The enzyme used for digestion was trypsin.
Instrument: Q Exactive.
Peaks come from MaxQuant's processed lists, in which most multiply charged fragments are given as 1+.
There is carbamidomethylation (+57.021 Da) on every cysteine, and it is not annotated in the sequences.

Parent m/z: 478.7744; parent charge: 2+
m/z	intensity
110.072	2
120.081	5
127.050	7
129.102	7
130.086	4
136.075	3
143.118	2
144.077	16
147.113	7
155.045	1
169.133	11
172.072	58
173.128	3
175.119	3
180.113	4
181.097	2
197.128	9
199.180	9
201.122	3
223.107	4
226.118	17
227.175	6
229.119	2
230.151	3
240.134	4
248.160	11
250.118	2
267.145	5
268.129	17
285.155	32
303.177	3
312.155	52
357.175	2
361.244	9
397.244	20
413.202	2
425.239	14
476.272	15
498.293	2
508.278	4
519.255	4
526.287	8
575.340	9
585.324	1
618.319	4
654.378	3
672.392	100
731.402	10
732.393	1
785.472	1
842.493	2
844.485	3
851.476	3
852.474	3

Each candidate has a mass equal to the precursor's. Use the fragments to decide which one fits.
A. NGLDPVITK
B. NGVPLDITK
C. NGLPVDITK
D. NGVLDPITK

NGLPVDITK, choice C.

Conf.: 0.99
Peak annotations:
m/z 129.102: y1-H2O
m/z 130.086: y1-NH3
m/z 144.077: a2
m/z 147.113: y1
m/z 155.045: b2-NH3
m/z 169.133: int PV-CO
m/z 172.072: b2
m/z 197.128: int PV
m/z 201.122: int DI-CO
m/z 229.119: int DI
m/z 230.151: y2-H2O
m/z 248.160: y2
m/z 267.145: b3-H2O
m/z 268.129: b3-NH3
m/z 285.155: b3
m/z 312.155: int PVD
m/z 361.244: y3
m/z 425.239: int LPVD
m/z 476.272: y4
m/z 526.287: int PVDIT
m/z 575.340: y5
m/z 654.378: y6-H2O
m/z 672.392: y6
m/z 785.472: y7
m/z 842.493: y8